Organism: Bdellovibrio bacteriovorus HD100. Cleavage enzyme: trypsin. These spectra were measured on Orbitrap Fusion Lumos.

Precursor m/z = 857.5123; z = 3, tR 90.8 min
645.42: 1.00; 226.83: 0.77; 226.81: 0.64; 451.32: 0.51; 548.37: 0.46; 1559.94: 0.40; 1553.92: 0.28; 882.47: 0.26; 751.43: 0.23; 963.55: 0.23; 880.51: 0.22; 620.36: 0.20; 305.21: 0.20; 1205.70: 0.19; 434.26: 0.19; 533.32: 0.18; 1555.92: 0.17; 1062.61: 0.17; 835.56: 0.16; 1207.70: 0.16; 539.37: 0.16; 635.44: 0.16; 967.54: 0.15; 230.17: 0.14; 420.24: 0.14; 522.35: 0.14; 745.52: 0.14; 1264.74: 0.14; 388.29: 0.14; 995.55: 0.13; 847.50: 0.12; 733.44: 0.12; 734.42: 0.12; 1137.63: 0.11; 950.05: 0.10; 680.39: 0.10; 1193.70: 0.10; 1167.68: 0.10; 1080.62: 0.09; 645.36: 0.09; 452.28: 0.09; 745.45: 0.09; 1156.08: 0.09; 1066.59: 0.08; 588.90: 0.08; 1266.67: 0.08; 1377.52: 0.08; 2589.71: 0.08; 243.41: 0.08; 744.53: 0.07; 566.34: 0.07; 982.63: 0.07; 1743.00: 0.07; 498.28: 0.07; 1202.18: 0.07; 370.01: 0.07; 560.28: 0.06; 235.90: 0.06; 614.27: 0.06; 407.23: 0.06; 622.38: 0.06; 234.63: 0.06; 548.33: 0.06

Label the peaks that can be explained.
451.32 y1
548.37 y2
645.42 y3
539.37 y4^2+
588.90 y5^2+
420.24 b1
533.32 b2
680.39 b3
751.43 b4
882.47 b5
995.55 b6
1066.59 b7
1137.63 b8
1266.67 b9
963.55 b13^2+
305.21 tag ion

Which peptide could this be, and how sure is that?
(tmtpro)-DLFAMIAAEAGVK(tmtpro)PPK(tmtpro)
Probability: 99%
Probable second peptide in the scan: (tmtpro)-EVSLFSILAK(tmtpro), charge 2, m/z 858.04; its peaks: y2 522.35, b3 620.36, y3 635.44, b4 733.44, y5 835.56, b5 880.51, b6 967.54, b7 1080.62, b8 1193.70, b9 1264.74